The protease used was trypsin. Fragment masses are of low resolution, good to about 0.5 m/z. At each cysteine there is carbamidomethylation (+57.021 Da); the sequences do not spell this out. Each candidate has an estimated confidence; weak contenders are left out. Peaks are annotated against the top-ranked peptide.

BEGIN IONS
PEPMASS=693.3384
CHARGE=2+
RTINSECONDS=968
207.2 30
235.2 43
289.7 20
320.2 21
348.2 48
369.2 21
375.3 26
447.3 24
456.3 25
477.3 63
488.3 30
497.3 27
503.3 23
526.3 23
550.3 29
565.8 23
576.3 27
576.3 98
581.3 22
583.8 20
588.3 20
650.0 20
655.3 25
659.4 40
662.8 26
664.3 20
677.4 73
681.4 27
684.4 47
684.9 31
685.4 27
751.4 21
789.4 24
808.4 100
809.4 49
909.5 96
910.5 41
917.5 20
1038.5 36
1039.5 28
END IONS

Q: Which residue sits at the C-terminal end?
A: Arginine (R).

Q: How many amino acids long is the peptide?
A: Number of residues: 12.

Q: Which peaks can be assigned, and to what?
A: a2 207.2 | b2 235.2 | a3 320.2 | b3 348.2 | b4 477.3 | a5 550.3 | y5 576.3 | y11++ 650.0 | y6 677.4 | a6 681.4 | parent-H2O++ 684.4 | y7 808.4 | y7 isotope 809.4 | y8 909.5 | y8 isotope 910.5 | y9 1038.5 | y9 isotope 1039.5

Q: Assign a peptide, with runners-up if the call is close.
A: SFLETMTTTQAR
Reliability: 99%

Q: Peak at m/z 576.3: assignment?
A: m/z 576.3, ion y5, the last 5 residues (TTQAR), charge 1+.

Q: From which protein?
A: Protein SYG1 (SYG1, P40528), residues 243 to 254.